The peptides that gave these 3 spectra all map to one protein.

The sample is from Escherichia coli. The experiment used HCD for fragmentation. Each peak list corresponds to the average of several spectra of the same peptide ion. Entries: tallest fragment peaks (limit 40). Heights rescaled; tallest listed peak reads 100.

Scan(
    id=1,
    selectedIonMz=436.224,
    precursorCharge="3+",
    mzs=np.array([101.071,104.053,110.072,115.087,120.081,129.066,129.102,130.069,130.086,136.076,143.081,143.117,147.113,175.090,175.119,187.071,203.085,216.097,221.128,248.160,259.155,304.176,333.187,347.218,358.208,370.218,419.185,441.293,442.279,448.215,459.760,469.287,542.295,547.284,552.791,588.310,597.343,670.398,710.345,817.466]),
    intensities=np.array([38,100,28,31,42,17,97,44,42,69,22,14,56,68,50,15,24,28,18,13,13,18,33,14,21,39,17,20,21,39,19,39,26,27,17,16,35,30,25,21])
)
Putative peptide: MAADTFGRVPNK [secure]
Ions assigned:
104.053	immonium M
129.102	y1-H2O
175.090	a2
147.113	y1
130.086	y1-NH3
120.081	immonium F
670.398	y6
203.085	b2
358.208	y3
817.466	y7
459.760	y8++
552.791	y10++
588.310	y11++

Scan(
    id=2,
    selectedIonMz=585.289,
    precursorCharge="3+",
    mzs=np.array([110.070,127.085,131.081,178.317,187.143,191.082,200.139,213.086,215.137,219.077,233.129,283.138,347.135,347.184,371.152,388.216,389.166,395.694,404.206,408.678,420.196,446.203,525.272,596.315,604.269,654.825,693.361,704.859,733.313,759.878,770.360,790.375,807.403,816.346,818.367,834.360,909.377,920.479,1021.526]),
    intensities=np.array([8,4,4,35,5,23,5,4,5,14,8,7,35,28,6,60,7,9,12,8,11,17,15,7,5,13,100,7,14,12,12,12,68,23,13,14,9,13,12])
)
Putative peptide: M(ox)AQVSAETINPAHPGSK [secure]
Ions assigned:
693.361	y7
807.403	y8
388.216	y4
347.135	b3
347.184	y7++
816.346	b8-H2O
191.082	a2
446.203	b4
525.272	y5
219.077	b2
834.360	b8
733.313	b7
920.479	y9
654.825	y13++
770.360	b8-CH4SO
759.878	y15-NH3++
404.206	y8++
790.375	y8-NH3
1021.526	y10
420.196	int. NPAH
395.694	y8-NH3++
110.070	immonium H
283.138	b3-CH4SO
596.315	y6
389.166	int. SAET
604.269	b6
215.137	int. TI
187.143	int. TI-CO

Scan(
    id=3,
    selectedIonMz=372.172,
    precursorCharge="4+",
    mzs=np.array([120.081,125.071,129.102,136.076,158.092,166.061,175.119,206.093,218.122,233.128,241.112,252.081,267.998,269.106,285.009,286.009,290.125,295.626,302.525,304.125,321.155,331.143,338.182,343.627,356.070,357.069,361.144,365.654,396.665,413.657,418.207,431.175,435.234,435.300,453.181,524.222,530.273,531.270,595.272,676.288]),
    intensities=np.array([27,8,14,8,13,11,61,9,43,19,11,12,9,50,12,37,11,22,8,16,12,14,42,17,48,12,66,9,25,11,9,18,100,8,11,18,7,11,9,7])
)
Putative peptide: MHGGSHNASTAPYR [secure]
Ions assigned:
435.234	y3
361.144	b7++
175.119	y1
269.106	b2
218.122	y3++
338.182	y2
396.665	b8++
431.175	b9-H2O++
304.125	b6++
158.092	y1-NH3
321.155	y2-NH3
241.112	a2
418.207	y3-NH3
136.076	immonium Y

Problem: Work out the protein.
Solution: Protease 3 (ptrA, P05458).

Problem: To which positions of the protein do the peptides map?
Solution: MHGGSHNASTAPYR (113-126), MAQVSAETINPAHPGSK (181-197), MAADTFGRVPNK (247-258).

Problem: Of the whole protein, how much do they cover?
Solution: That is 43 of 962 residues, so 4%.